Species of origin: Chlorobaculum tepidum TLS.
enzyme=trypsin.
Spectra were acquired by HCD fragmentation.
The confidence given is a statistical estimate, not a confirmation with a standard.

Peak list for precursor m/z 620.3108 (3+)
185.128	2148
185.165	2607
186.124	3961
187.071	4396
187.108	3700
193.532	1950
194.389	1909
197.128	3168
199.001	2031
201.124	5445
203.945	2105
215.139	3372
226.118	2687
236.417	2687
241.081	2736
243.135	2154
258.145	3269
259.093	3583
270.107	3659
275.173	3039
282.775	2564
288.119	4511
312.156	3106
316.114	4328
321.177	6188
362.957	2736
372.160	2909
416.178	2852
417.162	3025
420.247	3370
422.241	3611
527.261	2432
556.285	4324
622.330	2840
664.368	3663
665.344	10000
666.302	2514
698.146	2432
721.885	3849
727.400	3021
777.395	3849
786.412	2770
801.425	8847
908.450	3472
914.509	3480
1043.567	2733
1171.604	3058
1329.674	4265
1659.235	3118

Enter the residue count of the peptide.
The peptide is 16 residues long.

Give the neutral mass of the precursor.
Using (m/z − 1.00728) × 3, the mass is 1857.911 Da.

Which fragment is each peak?
y2-NH3 258.145
b3-H2O 270.107
y2 275.173
b3 288.119
int(GEE) 316.114
int(SAEQ) 416.178
b4 417.162
y3 422.241
int(HELF) 527.261
y5 664.368
y11 2+ 665.344
y12 2+ 721.885
y13-H2O 2+ 777.395
y13 2+ 786.412
y6 801.425
y7 914.509
y9 1171.604
y11 1329.674

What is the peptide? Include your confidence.
#1 TGEELSAEQIHELFQK (0.99)

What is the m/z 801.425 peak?
The annotation at m/z 801.425 is y6, which stands for the last 6 residues (HELFQK), charge 1+.

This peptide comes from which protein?
2-isopropylmalate synthase (leuA-2, Q8KAP9), residues 419 to 434.